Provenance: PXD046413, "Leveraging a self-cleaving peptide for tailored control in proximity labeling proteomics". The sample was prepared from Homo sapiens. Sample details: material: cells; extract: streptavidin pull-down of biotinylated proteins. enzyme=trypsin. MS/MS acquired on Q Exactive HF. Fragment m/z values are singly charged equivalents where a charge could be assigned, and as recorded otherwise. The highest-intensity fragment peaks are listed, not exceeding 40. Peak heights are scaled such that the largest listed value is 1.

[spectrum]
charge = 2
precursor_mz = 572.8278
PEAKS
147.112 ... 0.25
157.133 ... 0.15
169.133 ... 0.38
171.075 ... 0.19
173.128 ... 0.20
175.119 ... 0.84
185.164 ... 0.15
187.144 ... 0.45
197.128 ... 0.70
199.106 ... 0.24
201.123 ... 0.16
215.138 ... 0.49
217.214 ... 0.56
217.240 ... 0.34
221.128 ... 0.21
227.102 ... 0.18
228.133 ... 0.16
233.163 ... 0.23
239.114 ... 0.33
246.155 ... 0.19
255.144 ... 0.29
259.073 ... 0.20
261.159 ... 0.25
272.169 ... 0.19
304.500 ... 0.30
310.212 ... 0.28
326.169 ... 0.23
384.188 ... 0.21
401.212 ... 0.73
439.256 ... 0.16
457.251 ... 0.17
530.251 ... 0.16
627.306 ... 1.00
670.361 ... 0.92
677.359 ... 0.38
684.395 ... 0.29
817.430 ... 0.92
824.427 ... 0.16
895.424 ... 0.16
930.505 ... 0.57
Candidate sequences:
1. LTLFVNGQPR (prob. 99%)
Molecular formula: C52H85N15O14
Precursor mass error: +0.9 ppm
Bonds covered: 6 of 9
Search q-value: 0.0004
Protein's organism: Homo sapiens
Peak identities: 175.119 = y1+; 272.169 = y2+; 457.251 = y4+; 670.361 = y6+; 817.430 = y7+; 930.505 = y8+; 215.138 = b2+; 255.144 = y2-NH3+; 197.128 = b2-H2O+; 310.212 = b3-H2O+; 187.144 = a2+; 233.163 = internal-LF-CO; 261.159 = internal-LF